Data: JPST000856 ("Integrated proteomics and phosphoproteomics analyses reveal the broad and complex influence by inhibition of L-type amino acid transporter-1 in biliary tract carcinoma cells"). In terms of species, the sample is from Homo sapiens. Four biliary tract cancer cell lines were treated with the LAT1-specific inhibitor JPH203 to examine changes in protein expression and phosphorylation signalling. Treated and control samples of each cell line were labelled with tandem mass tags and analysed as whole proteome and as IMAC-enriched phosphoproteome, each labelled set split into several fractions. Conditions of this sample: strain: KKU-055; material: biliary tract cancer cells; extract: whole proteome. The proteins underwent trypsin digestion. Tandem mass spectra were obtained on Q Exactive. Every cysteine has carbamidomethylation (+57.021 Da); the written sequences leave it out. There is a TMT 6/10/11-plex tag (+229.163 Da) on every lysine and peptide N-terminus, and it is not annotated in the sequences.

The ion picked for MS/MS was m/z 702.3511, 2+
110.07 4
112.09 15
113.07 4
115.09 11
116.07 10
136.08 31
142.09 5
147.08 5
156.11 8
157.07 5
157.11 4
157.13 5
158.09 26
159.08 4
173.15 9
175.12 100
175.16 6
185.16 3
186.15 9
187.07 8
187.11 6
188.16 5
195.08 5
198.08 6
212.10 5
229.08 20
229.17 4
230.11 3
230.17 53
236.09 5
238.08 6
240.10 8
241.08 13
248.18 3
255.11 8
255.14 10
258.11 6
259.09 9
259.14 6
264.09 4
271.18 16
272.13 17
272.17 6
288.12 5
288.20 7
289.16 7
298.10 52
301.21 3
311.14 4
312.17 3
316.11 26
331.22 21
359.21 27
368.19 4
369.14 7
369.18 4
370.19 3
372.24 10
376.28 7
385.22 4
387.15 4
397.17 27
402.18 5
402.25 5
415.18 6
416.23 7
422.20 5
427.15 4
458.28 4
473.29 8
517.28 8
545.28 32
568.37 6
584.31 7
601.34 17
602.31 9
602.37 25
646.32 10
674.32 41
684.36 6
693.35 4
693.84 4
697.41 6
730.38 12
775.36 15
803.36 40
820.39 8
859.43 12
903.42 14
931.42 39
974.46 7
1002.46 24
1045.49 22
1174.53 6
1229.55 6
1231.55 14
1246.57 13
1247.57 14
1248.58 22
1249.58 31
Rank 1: EGEEEQAINR
P(correct): 99%
Mods: only the fixed ones | Calculated monoisotopic mass: 1402.6891 Da | Backbone bonds with an ion: 9 of 9 | Protein: HEAT repeat-containing protein 1 (HEATR1, Q9H583) | Position in protein: 1658-1667 | Species: Homo sapiens | Measured neutral mass: 1402.688 Da | Stretches of unproven order: none
Fragment annotation: imm(R-NH3) 112.09 | y1-H2O 157.11 | y1-NH3 158.09 | y1 175.12 | whole tag 230.17 | y2-NH3 272.13 | y2 289.16 | internal-GEE-H2O 298.10 | internal-GEE 316.11 | a1 331.22 | b1 359.21 | internal-EEQ-H2O 369.14 | y3-NH3 385.22 | internal-EEQ 387.15 | y3 402.25 | b2 416.23 | y4 473.29 | a3 517.28 | b3 545.28 | y5-NH3 584.31 | y5 601.34 | a4 646.32 | b4 674.32 | prec-H2O^2 693.35 | prec-NH3^2 693.84 | y6 730.38 | a5 775.36 | b5 803.36 | y7 859.43 | a6 903.42 | b6 931.42 | a7 974.46 | b7 1002.46 | y9 1045.49